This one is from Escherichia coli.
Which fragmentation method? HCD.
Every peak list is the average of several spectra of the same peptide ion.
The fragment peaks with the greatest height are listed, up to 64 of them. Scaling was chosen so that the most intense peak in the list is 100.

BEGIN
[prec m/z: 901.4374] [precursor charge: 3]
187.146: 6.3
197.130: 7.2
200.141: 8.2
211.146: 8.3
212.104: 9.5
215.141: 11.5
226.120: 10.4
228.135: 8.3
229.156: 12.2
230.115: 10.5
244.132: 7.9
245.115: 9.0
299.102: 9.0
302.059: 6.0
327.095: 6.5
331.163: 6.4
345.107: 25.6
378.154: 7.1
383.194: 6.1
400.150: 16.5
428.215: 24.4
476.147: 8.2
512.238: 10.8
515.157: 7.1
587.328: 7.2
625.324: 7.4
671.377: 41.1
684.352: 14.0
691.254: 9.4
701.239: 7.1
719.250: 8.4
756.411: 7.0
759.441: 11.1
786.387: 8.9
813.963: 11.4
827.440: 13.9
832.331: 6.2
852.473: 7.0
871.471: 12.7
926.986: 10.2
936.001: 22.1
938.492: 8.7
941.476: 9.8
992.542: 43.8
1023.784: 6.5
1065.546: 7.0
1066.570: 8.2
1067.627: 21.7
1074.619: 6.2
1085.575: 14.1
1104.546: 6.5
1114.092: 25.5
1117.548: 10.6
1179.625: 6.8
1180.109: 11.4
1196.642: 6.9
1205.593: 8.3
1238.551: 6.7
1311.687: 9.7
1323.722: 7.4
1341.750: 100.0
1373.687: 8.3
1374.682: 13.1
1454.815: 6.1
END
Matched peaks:
1341.750: y12
992.542: y18^2+
671.377: y12^2+
345.107: b4
1114.092: y20^2+
936.001: y17^2+
1085.575: y19^2+
871.471: y16^2+
215.141: int(TI)
813.963: y15^2+
1180.109: y21^2+ M+1
759.441: y7
926.986: y17-18^2+
691.254: a7
719.250: b7
1205.593: b23-18^2+
211.146: int(IP)
476.147: b5
244.132: int(KN[+0.9840])
1323.722: y12-18
197.130: int(TI-18)
701.239: b7-18
515.157: b6-18
1179.625: y21^2+
327.095: b4-18
187.146: int(TI-28)
832.331: b8
1454.815: y13
Best match: N[+0.9840]GGDMGWLEDATIPDELKN[+0.9840]AGLKQK - 0.90
Chemical formula: C116H184N30O42S
Calculated monoisotopic mass: 2701.2905 Da
Explained intensity: 56%
Bonds covered: 10 of 24
Order not shown by the fragments: N1-D4, A11-T12, P14-K18, N19-K25